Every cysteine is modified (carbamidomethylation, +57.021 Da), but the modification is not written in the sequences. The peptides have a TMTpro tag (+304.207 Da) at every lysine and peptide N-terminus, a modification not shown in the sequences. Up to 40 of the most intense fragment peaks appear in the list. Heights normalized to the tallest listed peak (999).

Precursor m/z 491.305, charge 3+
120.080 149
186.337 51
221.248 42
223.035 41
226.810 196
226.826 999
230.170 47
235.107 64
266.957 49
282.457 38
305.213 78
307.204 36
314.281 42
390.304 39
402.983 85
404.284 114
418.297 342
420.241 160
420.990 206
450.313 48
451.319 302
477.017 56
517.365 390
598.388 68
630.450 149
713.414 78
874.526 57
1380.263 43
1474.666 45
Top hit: LVLEDFK, probability 99%
Intensity explained: 41%; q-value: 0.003; Taxon: Bdellovibrio bacteriovorus; Neutral mass: 1470.893 Da; Order taken from the database: none
Peak labels: 120.080 = immonium F, 305.213 = whole tag, 390.304 = a1, 418.297 = b1, 451.319 = y1, 517.365 = b2, 598.388 = y2, 630.450 = b3, 713.414 = y3, 874.526 = b5

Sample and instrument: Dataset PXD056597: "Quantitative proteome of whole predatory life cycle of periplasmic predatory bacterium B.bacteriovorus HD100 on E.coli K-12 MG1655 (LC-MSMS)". The sample analysed here came from Bdellovibrio bacteriovorus HD100. Experimental condition: strain: HD100 and K-12 MG1655; material: cell pellet; genotype: wild type; medium: Ca/HEPES buffer. The proteins had been digested by trypsin. Data acquired on Orbitrap Fusion Lumos.